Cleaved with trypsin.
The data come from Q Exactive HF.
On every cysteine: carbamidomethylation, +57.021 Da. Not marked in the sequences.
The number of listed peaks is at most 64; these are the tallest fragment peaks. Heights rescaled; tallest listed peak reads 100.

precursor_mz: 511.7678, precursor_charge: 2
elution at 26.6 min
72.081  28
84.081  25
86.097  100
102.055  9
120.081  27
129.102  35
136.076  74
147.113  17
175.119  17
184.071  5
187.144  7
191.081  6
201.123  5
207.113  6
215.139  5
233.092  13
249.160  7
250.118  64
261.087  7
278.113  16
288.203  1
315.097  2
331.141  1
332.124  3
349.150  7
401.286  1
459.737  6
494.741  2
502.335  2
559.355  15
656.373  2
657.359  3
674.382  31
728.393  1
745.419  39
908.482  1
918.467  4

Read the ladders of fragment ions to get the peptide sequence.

The 2+ precursor at m/z 511.7678 corresponds to a neutral mass of 1021.521 Da.

Reading the y ions from the C-terminus, with water plus a proton (19.018) as the start:
y1 175.119: +156.101 = R
y2 288.203: +113.084 = L/I
y3 401.286: +113.083 = L/I
y4 502.335: +101.049 = T
y5 559.355: +57.020 = G
y6 674.382: +115.027 = perhaps D
y7 745.419: +71.037 = A
y8 908.482: +163.063 = Y
Final y -> MH+: 114.05 = N

b-ion series, N-terminus onward, starting at 1.007 (a proton):
b2 278.113: +277.106 = tentatively N + Y, order unknown
b3 349.150: +71.037 = A

Together the steps give NYA(115.027 Da)GTLLR, with each open stretch written as its mass. Leu and Ile weigh the same, so both are written L.

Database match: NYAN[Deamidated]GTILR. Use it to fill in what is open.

The gap of 115.027 is N[Deamidated], calculated 115.027.
Its calculated mass is 1021.519 Da, and the precursor gives 1021.521.

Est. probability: 0.99
Marked peaks:
L/I immonium: 86.097
Y immonium: 136.076
y(1): 175.119
int TI-CO: 187.144
int TI: 215.139
a(2): 250.118
b(2)-NH3: 261.087
b(2): 278.113
y(2): 288.203
b(3)-H2O: 331.141
b(3)-NH3: 332.124
b(3): 349.150
y(3): 401.286
y(4): 502.335
y(5): 559.355
y(6)-H2O: 656.373
y(6)-NH3: 657.359
y(6): 674.382
y(7)-NH3: 728.393
y(7): 745.419
y(8): 908.482